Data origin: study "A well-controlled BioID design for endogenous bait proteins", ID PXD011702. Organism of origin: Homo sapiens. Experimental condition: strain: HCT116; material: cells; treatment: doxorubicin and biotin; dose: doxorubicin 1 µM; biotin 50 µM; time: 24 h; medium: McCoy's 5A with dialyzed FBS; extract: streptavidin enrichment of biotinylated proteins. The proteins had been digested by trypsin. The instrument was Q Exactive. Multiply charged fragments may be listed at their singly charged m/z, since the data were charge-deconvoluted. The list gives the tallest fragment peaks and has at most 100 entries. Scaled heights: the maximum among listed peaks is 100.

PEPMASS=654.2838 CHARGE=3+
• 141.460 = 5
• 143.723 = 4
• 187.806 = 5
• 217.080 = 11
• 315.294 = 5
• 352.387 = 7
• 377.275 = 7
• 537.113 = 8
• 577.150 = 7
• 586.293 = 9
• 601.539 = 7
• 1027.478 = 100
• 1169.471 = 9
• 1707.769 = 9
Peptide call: TDGDDTETVPSEQSHASGK
Confidence: possible, 60%
Neutral mass: 1959.830 Da
Matched peaks:
* 1027.478 = y10
* 217.080 = b2
* 586.293 = y6